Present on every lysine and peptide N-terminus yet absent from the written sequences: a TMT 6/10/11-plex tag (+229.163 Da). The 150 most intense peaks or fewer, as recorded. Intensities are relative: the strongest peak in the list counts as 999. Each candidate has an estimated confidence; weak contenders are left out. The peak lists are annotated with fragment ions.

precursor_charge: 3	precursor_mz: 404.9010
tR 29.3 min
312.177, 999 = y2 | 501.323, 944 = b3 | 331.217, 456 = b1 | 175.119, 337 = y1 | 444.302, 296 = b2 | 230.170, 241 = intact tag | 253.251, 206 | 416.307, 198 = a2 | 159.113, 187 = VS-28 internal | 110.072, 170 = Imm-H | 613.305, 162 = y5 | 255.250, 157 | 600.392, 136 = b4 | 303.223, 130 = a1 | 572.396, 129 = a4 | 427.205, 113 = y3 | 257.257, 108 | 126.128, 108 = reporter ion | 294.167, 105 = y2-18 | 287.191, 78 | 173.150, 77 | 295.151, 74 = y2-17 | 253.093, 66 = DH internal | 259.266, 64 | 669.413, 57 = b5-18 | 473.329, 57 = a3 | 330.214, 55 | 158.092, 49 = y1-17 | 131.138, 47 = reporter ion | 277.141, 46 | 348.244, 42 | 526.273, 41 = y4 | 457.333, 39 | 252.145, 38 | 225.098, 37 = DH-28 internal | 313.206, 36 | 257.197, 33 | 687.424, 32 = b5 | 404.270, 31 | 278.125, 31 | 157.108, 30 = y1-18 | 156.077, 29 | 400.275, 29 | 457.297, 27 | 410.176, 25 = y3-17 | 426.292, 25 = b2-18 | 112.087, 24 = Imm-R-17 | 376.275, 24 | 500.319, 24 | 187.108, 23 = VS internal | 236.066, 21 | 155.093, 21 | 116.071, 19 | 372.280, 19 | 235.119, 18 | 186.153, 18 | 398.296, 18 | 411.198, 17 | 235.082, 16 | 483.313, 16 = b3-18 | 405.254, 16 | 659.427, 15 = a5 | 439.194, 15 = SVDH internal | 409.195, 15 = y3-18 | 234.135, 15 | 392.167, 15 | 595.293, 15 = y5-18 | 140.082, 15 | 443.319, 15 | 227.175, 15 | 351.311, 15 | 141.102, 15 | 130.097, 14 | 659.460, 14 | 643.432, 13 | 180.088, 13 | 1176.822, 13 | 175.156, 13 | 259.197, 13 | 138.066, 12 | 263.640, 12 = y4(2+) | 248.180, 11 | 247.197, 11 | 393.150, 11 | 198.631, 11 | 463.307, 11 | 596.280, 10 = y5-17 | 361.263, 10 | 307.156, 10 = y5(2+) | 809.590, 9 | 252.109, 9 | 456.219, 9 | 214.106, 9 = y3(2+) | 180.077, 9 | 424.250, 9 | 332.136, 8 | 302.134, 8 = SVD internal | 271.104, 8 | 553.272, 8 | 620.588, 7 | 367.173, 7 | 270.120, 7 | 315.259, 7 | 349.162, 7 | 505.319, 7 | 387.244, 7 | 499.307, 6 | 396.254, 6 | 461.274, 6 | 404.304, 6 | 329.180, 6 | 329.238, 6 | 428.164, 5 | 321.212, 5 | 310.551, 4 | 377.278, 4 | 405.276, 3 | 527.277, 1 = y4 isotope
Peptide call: TIGVSVDHR
Match confidence: 0.99
Alternative assignments: none
Monoisotopic mass: 1211.6825 Da
Intensity explained: 75%
Bond coverage: 8 of 8
Protein: 60S ribosomal protein L13 (KIW84_024131, A0A9D4YIL1)
Residues: 92-100
Neutral mass: 1211.681 Da
Residues whose order the peaks leave open: none

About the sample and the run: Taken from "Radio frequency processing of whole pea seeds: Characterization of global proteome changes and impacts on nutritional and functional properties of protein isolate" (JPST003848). The biological material was derived from Lathyrus oleraceus subsp. oleraceus. Sample conditions: material: seed protein isolate. Protease for the digest: trypsin. The instrument was Q Exactive.